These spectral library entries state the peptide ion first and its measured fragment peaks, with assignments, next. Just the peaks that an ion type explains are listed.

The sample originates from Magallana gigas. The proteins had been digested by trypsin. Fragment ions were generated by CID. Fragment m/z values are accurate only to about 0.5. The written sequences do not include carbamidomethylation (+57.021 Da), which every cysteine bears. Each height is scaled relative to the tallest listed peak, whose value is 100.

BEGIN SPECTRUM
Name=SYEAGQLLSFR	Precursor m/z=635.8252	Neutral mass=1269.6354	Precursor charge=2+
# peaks
223.02 (19) (a2)
251.12 (16) (b2)
322.31 (10) (y2)
380.16 (12) (b3)
409.24 (100) (y3)
410.21 (10) (y3+i)
451.19 (12) (b4)
452.20 (3) (b4+i)
490.18 (3) (b5-18)
522.19 (39) (y4)
523.26 (8) (y4+i)
626.87 (28) (precursor-18(2+))
731.33 (9) (b7-18)
749.39 (18) (b7)
750.42 (8) (b7+i)
763.34 (10) (y6)
764.52 (3) (y6+i)
803.41 (2) (y7-17)
820.44 (36) (y7)
821.44 (10) (y7+i)
844.47 (13) (b8-18)
862.36 (43) (b8)
863.37 (20) (b8+i)
891.47 (33) (y8)
892.45 (19) (y8+i)
932.46 (2) (b9-17)
949.44 (8) (b9)
950.47 (2) (b9+i)
1020.55 (24) (y9)
1021.49 (11) (y9+i)
1096.61 (4) (b10)
END SPECTRUM
Confidence in the match: secure, 99%